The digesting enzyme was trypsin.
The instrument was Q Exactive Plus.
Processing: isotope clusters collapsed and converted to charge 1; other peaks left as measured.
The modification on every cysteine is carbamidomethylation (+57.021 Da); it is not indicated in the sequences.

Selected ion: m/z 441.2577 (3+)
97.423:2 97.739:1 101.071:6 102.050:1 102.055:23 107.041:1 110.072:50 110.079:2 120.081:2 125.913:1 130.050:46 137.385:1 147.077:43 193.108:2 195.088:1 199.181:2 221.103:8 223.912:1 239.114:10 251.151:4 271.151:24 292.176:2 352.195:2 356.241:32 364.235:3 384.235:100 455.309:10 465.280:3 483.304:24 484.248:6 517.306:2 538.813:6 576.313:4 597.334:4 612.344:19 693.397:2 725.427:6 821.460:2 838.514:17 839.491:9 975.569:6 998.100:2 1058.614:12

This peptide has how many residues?
Its length is 11 residues.

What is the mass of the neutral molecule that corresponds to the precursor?
1320.751 Da, from (m/z − 1.00728) × 3.

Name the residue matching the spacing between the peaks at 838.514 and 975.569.
Gap 137.055: histidine (H), residue mass 137.059.

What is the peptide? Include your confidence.
RNLVELIHTVQ (very strong)

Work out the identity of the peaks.
147.077: y1; 484.248: y4; 597.334: y5; 271.151: b2; 384.235: b3; 483.304: b4; 612.344: b5; 725.427: b6; 838.514: b7; 975.569: b8; 538.813: b9^2; 130.050: y1-NH3; 693.397: y6-NH3; 821.460: y7-H2O; 517.306: y9-H2O^2; 1058.614: b9-H2O; 356.241: a3; 455.309: a4; 221.103: HT-H2O internal; 239.114: HT internal; 251.151: IH internal; 352.195: IHT internal; 364.235: LIH internal; 465.280: LIHT internal; 101.071: imm. Q; 102.055: imm. E; 110.072: imm. H

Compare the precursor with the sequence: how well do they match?
The calculated m/z equals 441.2577; accordingly, the error equals -0.1 ppm.

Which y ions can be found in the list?
y1, y4 and y5.

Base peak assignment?
Assignment for m/z 384.235: b3, i.e. the first 3 residues (RNL), charge 1+.

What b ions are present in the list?
b2, b3, b4, b5, b6, b7, b8 and b9.